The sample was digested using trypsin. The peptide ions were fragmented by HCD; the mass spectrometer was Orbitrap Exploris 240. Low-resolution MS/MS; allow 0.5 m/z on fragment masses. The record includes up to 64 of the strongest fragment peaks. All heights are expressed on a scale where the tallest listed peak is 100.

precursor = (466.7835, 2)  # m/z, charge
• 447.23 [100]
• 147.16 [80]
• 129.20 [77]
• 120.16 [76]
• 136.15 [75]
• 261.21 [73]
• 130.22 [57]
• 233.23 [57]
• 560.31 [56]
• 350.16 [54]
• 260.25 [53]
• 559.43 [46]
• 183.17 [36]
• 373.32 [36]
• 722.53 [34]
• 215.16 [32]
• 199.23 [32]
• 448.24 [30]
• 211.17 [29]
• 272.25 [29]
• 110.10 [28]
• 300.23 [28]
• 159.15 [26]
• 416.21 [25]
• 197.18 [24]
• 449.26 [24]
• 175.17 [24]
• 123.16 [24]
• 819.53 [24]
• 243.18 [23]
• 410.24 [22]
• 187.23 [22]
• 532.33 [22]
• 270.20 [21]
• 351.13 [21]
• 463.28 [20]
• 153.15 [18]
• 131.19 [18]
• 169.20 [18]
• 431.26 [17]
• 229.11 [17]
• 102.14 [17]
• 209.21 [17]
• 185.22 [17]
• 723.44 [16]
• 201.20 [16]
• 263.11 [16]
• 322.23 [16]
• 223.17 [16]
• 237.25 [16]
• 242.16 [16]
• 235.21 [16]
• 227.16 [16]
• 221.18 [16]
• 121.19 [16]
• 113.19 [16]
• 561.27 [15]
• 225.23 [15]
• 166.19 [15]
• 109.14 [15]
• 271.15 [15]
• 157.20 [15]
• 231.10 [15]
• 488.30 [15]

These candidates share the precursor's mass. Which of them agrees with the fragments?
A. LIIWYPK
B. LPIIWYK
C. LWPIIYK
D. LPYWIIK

(D)

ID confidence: 0.99
Marked peaks: 147.16 = y1 +K | 260.25 = y2 +I | 373.32 = y3 +I | 559.43 = y4 +W | 722.53 = y5 +Y | 819.53 = y6 +P | 410.24 = y6(2+) | 211.17 = b2 +LP | 560.31 = b4 +YW | 129.20 = y1-H2O | 243.18 = y2-NH3 | 183.17 = a2 | 136.15 = imm. Y | 159.15 = imm. W | 561.27 = b4 iso1 | 723.44 = y5 iso1